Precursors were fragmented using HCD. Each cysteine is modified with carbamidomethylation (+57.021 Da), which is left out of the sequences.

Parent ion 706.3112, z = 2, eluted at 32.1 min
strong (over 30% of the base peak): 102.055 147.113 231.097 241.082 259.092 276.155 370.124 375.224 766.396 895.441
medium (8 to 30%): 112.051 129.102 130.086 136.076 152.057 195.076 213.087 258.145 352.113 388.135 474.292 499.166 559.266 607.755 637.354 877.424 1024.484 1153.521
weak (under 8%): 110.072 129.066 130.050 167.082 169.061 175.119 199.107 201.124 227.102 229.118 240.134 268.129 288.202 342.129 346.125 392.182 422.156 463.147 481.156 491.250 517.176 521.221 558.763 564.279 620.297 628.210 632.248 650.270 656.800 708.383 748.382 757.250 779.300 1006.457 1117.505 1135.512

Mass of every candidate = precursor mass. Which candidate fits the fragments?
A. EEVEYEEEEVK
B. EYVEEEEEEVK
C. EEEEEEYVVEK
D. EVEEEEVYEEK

Pick C, EEEEEEYVVEK.

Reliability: almost certain, 99%
Annotation: a1+ (102.055), y1-H2O+ (129.102), y1-NH3+ (130.086), Imm-Y (136.076), y1+ (147.113), int VE-CO (201.124), int VE (229.118), a2+ (231.097), b2-H2O+ (241.082), y2-H2O+ (258.145), b2+ (259.092), y2+ (276.155), b3-H2O+ (370.124), y3+ (375.224), b3+ (388.135), int EYV (392.182), int EEY (422.156), y4+ (474.292), int EYVV (491.250), b4-H2O+ (499.166), b4+ (517.176), int EEYV (521.221), b5-H2O+ (628.210), y5+ (637.354), y6-H2O+ (748.382), b6-H2O+ (757.250), y6+ (766.396), y7-H2O+ (877.424), y7+ (895.441), y8+ (1024.484), y9-H2O+ (1135.512), y9+ (1153.521)